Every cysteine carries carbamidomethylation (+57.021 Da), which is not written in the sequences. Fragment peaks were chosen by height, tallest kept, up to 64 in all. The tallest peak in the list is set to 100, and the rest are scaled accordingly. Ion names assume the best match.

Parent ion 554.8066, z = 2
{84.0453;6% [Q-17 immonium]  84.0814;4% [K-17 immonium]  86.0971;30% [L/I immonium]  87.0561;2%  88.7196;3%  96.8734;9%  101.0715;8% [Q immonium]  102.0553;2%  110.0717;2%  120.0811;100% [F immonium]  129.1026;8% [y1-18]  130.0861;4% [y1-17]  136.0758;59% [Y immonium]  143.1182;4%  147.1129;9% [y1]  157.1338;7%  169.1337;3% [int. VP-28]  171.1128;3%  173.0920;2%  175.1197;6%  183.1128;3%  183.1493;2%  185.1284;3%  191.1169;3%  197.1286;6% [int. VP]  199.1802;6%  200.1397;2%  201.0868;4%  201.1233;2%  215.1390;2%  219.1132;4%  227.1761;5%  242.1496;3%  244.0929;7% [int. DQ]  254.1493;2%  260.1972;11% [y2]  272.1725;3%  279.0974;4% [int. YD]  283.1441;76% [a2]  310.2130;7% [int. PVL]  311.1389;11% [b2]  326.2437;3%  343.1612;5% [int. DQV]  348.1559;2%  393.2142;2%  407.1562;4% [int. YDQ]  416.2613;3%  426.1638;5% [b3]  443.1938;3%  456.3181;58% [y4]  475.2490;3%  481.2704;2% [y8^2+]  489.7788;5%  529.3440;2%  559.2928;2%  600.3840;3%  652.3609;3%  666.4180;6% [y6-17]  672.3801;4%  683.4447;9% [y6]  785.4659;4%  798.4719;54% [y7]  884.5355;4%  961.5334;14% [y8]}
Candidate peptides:
* FYDQVPVLK [99%]
Mods: none | Molecular formula: C54H81N11O14 | Precursor error: +2.0 ppm | Bonds covered: 6 of 8 | Residues whose order the peaks leave open: Q4-V5, P6-V7

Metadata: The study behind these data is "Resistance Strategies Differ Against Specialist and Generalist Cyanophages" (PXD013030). The sample: organism: Synechococcus; treatment: cyanophage infection. Cleavage enzyme: trypsin. Which instrument and fragmentation? Q Exactive and HCD.